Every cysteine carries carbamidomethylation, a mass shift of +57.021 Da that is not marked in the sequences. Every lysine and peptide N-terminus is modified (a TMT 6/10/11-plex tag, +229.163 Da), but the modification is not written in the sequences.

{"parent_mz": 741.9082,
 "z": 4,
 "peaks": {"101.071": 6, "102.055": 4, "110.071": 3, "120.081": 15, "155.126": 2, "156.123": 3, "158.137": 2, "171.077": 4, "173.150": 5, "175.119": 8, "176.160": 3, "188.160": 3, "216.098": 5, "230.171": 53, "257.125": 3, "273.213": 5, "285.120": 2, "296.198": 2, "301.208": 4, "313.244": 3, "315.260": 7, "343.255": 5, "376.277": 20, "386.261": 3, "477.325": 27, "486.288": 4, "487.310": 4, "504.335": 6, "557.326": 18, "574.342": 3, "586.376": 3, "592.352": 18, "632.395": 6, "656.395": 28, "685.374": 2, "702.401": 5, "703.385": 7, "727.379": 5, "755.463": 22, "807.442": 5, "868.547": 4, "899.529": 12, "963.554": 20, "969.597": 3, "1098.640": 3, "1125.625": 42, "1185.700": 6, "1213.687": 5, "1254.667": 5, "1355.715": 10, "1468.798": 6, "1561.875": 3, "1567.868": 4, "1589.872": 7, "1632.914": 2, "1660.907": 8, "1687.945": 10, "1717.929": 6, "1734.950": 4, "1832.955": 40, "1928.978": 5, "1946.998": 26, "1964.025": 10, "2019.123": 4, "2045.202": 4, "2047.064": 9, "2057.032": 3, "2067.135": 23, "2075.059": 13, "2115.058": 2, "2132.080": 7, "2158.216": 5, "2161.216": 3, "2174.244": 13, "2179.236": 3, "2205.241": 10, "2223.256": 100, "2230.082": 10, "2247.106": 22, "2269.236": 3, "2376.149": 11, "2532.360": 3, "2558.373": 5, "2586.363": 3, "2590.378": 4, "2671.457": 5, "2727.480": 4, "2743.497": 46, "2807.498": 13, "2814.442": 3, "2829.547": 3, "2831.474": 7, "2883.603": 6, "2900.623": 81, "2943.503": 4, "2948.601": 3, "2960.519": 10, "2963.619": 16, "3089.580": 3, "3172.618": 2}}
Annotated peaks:
ion	m/z
y1	376.277
y3	504.335
y5	632.395
y13	1687.945
y14	2045.202
y15	2174.244
b1	343.255
y3-NH3	487.310
y19-CH4SO	2558.373
b5-CH4SO	727.379
b7-CH4SO	1213.687
b15-CH4SO	2269.236
a1	315.260
Imm-E	102.055
cleaved tag	230.171
Proposed peptide: LM(ox)GEDEKPAAKENSEGAGAK
Estimated probability: 90%
Other possibilities: nothing close
Mods: oxidation on M2; Formula: C115[13C]16H218N28[15N]4O42S; Monoisotopic mass: 2963.6045 Da; Mass error: -0.3 ppm; Intensity explained: 14%; Bonds covered: 7 of 19; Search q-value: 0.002; From protein: Prefoldin subunit 2 (PFDN2, Q9UHV9); Location: 126-145; Taxon: Homo sapiens; Neutral mass: 2963.604 Da

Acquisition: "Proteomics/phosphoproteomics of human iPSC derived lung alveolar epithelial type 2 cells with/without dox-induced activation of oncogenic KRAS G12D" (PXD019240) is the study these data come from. Sample: Homo sapiens. Sample details: strain: iPSC line with NKX2-1 GFP and SFTPC tdTomato reporters; material: iPSC-derived alveolar epithelial type 2 cells; genotype: doxycycline-inducible KRAS G12D in AAVS1; extract: whole proteome; tmt mix: doxycycline vs vehicle. The digest was prepared with trypsin. Recorded on Q Exactive HF-X. Fragments with a clear isotope pattern were recalculated as singly charged ions.